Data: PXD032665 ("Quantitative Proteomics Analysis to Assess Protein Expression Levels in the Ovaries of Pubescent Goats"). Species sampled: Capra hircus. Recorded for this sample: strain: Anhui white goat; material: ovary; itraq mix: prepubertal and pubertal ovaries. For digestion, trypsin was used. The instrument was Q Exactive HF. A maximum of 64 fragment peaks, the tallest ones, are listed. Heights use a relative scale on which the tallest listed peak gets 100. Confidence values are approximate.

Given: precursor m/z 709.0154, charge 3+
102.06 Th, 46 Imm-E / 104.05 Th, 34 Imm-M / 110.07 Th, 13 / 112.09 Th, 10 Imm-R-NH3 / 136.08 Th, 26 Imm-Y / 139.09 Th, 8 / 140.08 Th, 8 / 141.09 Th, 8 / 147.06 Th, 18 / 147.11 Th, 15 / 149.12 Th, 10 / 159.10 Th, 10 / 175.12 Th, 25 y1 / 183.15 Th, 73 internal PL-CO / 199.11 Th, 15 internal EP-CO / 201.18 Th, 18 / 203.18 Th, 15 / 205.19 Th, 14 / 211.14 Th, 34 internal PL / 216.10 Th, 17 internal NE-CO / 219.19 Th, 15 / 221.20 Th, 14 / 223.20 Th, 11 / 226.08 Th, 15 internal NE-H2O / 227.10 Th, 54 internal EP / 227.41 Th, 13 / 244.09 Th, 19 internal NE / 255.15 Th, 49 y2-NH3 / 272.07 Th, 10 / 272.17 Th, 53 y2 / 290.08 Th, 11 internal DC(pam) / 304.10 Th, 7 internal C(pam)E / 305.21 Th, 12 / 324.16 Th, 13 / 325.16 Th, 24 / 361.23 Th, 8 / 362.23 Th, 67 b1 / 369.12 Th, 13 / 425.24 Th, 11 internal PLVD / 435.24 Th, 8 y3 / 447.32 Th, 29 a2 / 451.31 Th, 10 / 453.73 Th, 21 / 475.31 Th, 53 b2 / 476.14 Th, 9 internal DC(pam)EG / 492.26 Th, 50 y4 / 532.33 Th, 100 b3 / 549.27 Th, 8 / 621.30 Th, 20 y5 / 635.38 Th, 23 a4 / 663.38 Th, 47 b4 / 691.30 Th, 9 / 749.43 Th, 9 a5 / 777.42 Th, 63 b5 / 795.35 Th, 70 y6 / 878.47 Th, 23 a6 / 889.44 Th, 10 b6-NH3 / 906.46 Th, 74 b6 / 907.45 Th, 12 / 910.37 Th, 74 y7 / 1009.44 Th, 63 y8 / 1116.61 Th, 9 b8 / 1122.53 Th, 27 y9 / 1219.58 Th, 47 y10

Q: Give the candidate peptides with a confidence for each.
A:
* (itraq8)-GIGMNEPLVDC(pam)EGYPR: 90%

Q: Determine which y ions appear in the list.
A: y1, y2, y3, y4, y5, y6, y7, y8, y9 and y10.

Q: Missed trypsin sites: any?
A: Missed cleavages: none.

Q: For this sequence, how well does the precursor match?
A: The computed m/z is 709.0168; the error is therefore -2.0 ppm.

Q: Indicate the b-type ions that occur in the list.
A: b1, b2, b3, b4, b5, b6 and b8.